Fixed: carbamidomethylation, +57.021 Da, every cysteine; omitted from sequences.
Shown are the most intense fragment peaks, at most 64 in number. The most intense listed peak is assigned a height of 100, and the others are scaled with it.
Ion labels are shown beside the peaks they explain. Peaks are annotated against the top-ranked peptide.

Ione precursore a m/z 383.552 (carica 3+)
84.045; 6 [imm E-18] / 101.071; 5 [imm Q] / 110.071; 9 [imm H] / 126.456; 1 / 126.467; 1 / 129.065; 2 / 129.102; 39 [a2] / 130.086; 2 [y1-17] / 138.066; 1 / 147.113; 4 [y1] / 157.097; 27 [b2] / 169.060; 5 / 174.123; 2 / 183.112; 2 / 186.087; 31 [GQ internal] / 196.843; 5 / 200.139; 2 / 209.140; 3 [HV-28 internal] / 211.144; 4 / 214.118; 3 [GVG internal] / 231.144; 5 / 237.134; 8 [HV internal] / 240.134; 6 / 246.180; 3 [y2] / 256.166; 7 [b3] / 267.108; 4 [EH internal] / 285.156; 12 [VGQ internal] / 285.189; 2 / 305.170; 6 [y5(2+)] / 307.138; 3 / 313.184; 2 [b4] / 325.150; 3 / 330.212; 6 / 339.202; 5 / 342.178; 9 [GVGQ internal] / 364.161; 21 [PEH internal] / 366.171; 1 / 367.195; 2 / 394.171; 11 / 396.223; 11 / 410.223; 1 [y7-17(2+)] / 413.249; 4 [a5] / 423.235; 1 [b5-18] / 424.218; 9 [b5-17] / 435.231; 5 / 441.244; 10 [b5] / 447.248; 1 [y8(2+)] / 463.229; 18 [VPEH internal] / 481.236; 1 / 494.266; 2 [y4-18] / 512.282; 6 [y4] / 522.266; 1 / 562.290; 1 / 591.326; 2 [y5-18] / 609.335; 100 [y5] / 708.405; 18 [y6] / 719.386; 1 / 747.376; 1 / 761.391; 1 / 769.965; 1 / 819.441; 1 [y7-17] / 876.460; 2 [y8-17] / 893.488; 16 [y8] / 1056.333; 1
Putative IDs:
  VGVGQVPEHVK (prob. 99%)
PTMs: none
Calculated monoisotopic mass: 1147.6350 Da
Explained intensity: 81%
Cleavages seen: 8 of 10
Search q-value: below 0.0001
Organism: Sordaria macrospora

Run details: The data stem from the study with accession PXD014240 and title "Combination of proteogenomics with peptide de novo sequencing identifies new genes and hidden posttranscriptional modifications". The analysed material came from Sordaria macrospora. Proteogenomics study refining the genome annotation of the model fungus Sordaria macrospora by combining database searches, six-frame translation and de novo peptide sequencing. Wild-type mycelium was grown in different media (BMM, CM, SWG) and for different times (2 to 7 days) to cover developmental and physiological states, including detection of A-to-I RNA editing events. Sample details: strain: R19027 (wild type); genotype: wild type; genome: PRJNA391581; material: mycelium; time: 7 days; medium: BMM liquid medium; method: trypsin digestion, pH 8. The protease used was trypsin.